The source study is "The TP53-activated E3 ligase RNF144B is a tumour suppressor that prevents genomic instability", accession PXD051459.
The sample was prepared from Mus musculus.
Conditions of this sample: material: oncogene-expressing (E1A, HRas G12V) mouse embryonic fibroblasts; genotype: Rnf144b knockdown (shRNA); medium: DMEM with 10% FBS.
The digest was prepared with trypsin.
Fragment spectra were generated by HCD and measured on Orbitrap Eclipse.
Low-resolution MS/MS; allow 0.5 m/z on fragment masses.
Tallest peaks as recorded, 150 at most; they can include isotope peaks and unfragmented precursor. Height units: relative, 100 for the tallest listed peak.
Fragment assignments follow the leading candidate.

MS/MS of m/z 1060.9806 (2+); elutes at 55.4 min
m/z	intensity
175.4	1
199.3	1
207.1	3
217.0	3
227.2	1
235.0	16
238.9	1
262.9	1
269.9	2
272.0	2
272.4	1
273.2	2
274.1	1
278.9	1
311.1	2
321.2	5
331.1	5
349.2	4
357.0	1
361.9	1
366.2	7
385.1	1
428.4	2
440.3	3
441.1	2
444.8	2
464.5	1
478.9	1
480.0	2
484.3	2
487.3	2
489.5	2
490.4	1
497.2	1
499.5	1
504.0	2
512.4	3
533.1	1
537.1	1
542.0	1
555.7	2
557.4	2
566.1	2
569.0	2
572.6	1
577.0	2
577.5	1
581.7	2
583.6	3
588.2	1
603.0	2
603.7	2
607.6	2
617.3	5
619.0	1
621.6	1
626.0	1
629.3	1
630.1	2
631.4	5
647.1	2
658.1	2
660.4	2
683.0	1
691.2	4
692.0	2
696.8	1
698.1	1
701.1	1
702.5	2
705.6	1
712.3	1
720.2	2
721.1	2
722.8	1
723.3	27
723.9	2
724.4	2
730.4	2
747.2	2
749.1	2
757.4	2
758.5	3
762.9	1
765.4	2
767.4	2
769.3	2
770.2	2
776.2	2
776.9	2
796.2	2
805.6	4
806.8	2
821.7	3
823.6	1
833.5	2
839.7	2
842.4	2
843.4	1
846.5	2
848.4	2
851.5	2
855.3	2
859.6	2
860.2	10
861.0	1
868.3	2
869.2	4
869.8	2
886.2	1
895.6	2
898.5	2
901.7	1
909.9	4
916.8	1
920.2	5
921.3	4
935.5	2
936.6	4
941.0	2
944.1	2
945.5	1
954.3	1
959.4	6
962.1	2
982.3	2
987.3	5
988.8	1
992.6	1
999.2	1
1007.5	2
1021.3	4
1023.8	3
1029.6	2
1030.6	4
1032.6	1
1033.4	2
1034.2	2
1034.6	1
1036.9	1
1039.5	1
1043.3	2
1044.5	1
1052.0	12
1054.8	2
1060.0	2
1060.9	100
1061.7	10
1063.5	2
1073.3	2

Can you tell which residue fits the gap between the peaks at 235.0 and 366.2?
Difference 131.2, in line with methionine (M) (residue mass 131.0).

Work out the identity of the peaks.
349.2: y3 +SDK, 723.3: y6 +PNY, 860.2: y7 +H, 959.4: y8 +V, 944.1: y17^2, 235.0: b2 +SF, 366.2: b3 +M, 954.3: b9, 631.4: b12^2 +HAV, 331.1: y3-H2O, 217.0: b2-H2O, 207.1: a2, 855.3: a8, 1052.0: p-H2O^2

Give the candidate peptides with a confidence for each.
- SFMISADMAHAVHPNYSDK (99%)

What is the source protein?
Aspartyl aminopeptidase (Dnpep, Q9Z2W0), residues 338 to 356; the same sequence is also encoded elsewhere (other genes: 1).

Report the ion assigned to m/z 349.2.
At m/z 349.2: y3, corresponding to the last 3 residues (SDK), charge 1+.